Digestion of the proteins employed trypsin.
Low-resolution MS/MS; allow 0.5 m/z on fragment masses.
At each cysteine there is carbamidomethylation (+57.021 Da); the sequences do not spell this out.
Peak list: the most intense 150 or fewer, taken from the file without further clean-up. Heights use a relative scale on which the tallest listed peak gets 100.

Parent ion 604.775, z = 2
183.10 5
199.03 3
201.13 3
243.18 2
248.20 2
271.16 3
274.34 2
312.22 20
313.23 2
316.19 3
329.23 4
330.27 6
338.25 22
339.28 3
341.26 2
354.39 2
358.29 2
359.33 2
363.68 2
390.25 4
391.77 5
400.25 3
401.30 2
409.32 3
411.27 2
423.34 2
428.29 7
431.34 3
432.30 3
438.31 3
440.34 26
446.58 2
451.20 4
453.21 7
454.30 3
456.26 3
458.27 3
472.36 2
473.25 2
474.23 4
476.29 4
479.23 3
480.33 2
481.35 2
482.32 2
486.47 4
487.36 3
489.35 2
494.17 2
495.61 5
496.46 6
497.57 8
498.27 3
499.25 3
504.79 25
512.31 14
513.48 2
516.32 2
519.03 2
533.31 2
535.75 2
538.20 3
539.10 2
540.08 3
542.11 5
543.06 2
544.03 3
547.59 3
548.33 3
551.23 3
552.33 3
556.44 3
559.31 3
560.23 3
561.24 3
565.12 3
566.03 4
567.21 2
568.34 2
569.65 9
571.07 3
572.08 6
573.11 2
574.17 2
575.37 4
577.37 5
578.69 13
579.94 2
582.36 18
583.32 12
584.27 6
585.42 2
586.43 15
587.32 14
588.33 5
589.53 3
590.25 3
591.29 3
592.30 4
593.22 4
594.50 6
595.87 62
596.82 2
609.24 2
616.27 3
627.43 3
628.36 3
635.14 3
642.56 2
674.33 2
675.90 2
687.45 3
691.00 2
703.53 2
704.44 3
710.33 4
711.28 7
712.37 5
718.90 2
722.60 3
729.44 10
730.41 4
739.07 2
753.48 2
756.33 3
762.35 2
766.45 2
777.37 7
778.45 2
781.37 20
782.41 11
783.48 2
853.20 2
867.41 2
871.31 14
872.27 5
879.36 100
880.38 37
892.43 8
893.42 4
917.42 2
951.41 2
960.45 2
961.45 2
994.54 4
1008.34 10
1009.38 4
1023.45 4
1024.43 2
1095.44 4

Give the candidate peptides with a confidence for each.
LSEPAEEDYR, high

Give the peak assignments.
y7+	879.36
prec-H2O++	595.87
y7+ 13C	880.38
y7++	440.34
y8++	504.79
y2+	338.25
b3-H2O+	312.22
y4+	582.36
b8+	871.31
y8+	1008.34
y5+	711.28
y3+	453.21
b3+	330.27
b8+ 13C	872.27
b2-H2O+	183.10
y8+ 13C	1009.38
y9+	1095.44
b2+	201.13
b6+	627.43
b5+	498.27
b7+	756.33
y3+ 13C	454.30

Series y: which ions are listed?
y2, y3, y4, y5, y7, y8 and y9.

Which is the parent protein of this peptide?
Cadherin domain-containing protein (A0A8W8LX26), residues 1834 to 1843 (not unique: other genes encoding it, 5).